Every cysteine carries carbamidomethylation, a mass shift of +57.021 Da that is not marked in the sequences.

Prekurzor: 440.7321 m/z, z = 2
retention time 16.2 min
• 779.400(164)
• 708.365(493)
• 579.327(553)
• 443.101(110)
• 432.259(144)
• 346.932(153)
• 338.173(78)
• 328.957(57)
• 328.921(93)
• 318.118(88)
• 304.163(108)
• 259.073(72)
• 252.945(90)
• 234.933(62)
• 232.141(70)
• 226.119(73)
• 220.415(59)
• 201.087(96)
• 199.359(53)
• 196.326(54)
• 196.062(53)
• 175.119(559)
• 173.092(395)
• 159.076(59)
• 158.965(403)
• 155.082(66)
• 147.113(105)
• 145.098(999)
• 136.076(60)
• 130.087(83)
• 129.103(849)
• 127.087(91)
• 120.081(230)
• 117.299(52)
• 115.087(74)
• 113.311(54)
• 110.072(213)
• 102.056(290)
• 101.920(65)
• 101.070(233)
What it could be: {"TAEFKER": 0.99}
Modifications: none | Monoisotopic mass: 879.4450 Da | Precursor error: +5.2 ppm | Bonds covered: 6 of 6 | Source protein: Protein translocase subunit SecA (secA, A0AA87NRB2) | Precursor neutral mass: 879.450 Da
Fragment ions:
- 102.056: imm E
- 120.081: imm F
- 145.098: a2
- 155.082: b2-H2O
- 173.092: b2
- 175.119: y1
- 201.087: internal AE
- 304.163: y2
- 432.259: y3
- 579.327: y4
- 708.365: y5
- 779.400: y6

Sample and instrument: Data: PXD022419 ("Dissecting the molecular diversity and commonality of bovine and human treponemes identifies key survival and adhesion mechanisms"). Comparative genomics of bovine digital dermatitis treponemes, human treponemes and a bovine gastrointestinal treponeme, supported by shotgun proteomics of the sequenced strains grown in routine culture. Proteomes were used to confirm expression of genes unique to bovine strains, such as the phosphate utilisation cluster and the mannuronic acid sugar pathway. Digestion of the proteins employed trypsin. Measured on Q Exactive.